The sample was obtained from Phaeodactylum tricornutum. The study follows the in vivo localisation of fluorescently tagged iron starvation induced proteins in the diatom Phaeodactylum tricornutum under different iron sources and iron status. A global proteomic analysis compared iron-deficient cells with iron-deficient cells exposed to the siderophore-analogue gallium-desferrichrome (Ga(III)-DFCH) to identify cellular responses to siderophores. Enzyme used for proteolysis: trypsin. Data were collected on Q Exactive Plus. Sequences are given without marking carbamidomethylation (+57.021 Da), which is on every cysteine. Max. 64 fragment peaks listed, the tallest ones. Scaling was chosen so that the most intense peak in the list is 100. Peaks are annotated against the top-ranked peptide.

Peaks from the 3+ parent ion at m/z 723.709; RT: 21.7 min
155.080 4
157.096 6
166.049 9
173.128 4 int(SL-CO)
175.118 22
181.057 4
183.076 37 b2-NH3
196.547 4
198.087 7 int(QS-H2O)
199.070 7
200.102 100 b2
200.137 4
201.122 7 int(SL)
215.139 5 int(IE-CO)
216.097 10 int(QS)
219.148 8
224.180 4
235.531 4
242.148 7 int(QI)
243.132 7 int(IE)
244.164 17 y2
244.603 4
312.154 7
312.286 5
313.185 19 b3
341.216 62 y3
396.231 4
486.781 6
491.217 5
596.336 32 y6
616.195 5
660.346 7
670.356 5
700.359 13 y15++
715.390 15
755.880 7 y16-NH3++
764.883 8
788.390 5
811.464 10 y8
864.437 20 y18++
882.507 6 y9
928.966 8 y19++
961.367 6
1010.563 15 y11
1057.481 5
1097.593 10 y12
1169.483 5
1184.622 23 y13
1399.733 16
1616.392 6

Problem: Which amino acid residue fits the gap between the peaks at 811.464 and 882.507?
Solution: The distance between the peaks is 71.043, which fits the residue mass of alanine (A), 71.037.

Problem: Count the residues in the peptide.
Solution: The peptide has 22 residues.

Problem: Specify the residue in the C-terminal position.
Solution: Lysine (K)

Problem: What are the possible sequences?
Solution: AQIESLQSQSSGAASKPSAPPK
Reliability: 99%
Runners-up: none in contention

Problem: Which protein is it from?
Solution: Limiting CO2-inducible protein B/C beta carbonyic anhydrase domain-containing protein (pt43233, A0A173LZ50), residues 91 to 112; the same sequence is also encoded elsewhere (other genes: 1).

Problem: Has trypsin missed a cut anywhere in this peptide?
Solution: Zero.

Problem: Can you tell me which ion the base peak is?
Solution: The identity of the m/z 200.102 peak is b2: the first 2 residues (AQ), charge 1+.

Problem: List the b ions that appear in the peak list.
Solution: b2 and b3.